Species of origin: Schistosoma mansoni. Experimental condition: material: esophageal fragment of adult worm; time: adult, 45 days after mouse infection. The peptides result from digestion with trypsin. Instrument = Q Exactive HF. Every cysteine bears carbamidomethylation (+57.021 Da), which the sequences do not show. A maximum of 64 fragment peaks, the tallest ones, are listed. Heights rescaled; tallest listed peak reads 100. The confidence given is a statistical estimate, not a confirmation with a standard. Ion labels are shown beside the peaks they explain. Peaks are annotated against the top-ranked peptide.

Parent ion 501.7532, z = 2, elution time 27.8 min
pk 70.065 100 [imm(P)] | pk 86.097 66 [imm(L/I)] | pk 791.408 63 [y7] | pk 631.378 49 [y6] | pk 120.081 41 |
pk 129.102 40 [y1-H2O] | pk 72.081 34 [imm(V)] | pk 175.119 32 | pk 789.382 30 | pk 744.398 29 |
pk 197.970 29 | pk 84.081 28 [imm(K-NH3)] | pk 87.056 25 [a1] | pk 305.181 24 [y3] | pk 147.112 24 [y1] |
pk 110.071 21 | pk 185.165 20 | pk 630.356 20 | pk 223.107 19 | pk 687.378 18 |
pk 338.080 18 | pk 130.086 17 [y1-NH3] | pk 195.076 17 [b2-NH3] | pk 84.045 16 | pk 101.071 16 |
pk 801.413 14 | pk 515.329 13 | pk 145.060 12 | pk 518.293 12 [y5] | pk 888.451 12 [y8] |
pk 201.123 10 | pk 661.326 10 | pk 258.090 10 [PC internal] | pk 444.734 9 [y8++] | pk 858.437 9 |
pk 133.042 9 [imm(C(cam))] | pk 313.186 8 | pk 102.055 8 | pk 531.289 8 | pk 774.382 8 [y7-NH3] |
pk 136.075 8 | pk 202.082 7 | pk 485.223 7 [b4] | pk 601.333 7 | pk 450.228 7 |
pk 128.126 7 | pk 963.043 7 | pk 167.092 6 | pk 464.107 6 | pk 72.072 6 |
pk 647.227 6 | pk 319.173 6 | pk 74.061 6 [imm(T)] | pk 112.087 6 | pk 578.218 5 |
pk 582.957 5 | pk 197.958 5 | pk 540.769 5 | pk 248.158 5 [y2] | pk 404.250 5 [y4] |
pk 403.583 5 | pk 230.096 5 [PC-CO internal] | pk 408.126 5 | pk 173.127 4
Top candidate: NPCLNVGTK
Reliability: 0.99
PTMs: only the fixed ones
Formula: C41H71N13O14S
Theoretical neutral mass: 1001.4964 Da
Intensity explained: 53%
Cleavages seen: 8 of 8
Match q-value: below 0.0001
Order taken from the database: none